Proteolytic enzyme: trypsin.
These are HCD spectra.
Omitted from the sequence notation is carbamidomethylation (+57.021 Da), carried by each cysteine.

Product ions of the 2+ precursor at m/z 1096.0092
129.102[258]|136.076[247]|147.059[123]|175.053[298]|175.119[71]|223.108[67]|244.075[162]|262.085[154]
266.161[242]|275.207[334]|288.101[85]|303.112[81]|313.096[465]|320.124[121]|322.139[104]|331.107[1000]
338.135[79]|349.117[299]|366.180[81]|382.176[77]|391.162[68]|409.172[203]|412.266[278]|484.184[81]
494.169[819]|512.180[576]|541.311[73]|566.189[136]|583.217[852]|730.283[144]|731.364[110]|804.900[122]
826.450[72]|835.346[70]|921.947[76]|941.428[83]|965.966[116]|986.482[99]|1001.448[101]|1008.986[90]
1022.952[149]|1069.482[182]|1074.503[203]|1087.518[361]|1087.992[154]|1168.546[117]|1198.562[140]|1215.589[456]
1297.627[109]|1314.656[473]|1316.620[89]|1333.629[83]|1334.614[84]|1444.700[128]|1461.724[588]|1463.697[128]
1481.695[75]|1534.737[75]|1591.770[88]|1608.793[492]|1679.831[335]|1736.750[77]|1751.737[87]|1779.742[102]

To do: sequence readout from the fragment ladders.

From precursor m/z 1096.0092 and charge 2+, the neutral mass comes to 2190.004 Da.

y fragments, read from the C-terminus, starting with one water and one proton (19.018):
y2 275.207: +256.189 = maybe K + K
y3 412.266: +137.059 = H
y4 541.311: +129.045 = E
y6 826.450: +285.139 = a gap that fits E + R, or V + W (order open)
y7 986.482: +160.032 = C(+57.02)
y9 1215.589: +229.107 = a gap that fits Q + T (order open)
y10 1314.656: +99.067 = V
y11 1461.724: +147.068 = F
y12 1608.793: +147.069 = F
y13 1679.831: +71.038 = A
From the final y ion to the full peptide (MH+): 511.18 = an open gap

b ions, from the N-terminus, starting at a proton (1.007):
b(n) 175.053: +174.046 = maybe S + S
b(n) 262.085: +87.032 = S
b(n) 349.117: +87.032 = S
b(n) 512.180: +163.063 = Y
b(n) 583.217: +71.037 = A
b(n) 730.283: +147.066 = F
b(n) 1779.742: +1049.459 = an open gap
Last b ion to whole peptide (MH+, less water): 393.26 = an open gap

So far the sequence reads [174.046 Da]SSYAFFV[229.107 Da]C[285.139 Da]EH[256.189 Da], with masses in place of the unread parts.

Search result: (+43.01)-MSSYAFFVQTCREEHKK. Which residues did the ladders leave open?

174.046: (+43.01)-M, 174.046 by calculation
229.107: QT, 229.106 by calculation
285.139: RE, 285.144 by calculation
256.189: KK, 256.190 by calculation
The peptide's calculated mass is 2189.999 Da.

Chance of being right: 0.99
Marked peaks: 129.102 is y1-18, 136.076 is imm(Y), 147.059 is a1, 175.053 is b1, 244.075 is b2-18, 262.085 is b2, 266.161 is int HK, 275.207 is y2, 320.124 is int SSY-18, 322.139 is int SYA, 331.107 is b3-18, 338.135 is int SSY, 349.117 is b3, 366.180 is int AFF, 382.176 is int YAF, 409.172 is int SSYA, 412.266 is y3, 484.184 is a4, 494.169 is b4-18, 512.180 is b4, 541.311 is y4, 583.217 is b5, 730.283 is b6, 731.364 is y11^2+, 804.900 is y12^2+, 826.450 is y6, 921.947 is y14^2+, 986.482 is y7, 1008.986 is y16^2+, 1022.952 is b16^2+, 1198.562 is y9-17, 1215.589 is y9, 1297.627 is y10-17, 1314.656 is y10, 1444.700 is y11-17, 1461.724 is y11, 1591.770 is y12-17, 1608.793 is y12, 1679.831 is y13, 1779.742 is b14